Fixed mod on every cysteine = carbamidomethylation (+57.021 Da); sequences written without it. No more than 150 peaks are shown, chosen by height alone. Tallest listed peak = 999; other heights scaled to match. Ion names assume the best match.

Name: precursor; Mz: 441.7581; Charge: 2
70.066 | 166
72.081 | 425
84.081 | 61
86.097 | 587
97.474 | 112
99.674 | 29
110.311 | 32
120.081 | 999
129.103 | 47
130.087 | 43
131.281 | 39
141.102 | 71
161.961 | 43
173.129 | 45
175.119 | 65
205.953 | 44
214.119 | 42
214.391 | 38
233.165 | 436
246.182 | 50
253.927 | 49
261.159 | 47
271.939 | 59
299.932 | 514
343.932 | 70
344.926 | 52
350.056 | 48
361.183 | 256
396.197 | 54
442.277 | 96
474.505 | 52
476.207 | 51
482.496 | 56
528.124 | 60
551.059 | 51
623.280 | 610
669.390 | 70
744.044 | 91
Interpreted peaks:
immonium V: 72.08
immonium K-NH3: 84.08
immonium L/I: 86.10
immonium F: 120.08
y1-H2O: 129.10
y1-NH3: 130.09
b2: 214.12
y2: 246.18
b3: 361.18
y5: 669.39
First choice: VNFYLVK (confidence 50%)

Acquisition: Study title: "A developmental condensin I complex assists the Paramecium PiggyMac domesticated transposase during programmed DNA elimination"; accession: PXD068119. In terms of species, the sample is from Paramecium tetraurelia. Proteolysis was carried out with trypsin. Measurements were performed with timsTOF Pro 2 as the instrument.